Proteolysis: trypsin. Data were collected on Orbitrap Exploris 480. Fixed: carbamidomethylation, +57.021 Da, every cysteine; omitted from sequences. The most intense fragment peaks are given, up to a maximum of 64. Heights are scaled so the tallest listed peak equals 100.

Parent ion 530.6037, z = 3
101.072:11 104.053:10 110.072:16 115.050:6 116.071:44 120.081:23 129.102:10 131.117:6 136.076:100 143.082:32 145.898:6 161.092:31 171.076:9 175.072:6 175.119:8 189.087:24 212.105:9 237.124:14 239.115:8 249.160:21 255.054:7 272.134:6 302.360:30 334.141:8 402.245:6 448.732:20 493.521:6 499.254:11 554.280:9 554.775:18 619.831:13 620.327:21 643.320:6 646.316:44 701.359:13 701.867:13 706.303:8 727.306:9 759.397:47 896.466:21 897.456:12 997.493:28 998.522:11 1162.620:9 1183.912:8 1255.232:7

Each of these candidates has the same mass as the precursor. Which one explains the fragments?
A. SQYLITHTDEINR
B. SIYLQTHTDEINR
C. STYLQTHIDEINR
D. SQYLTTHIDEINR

The answer is STYLQTHIDEINR, option C.

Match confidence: 99%
Peak annotations:
* 101.07 = imm. Q
* 110.07 = imm. H
* 136.08 = imm. Y
* 161.09 = a2
* 171.08 = b2-H2O
* 175.12 = y1
* 189.09 = b2
* 239.12 = internal-TH
* 272.13 = y2-NH3
* 334.14 = b3-H2O
* 402.25 = y3
* 448.73 = y7^2+
* 499.25 = y8^2+
* 554.28 = y9-H2O^2+
* 554.78 = y9-NH3^2+
* 619.83 = y10^2+
* 646.32 = y5
* 701.36 = y11^2+
* 759.40 = y6
* 896.47 = y7
* 997.49 = y8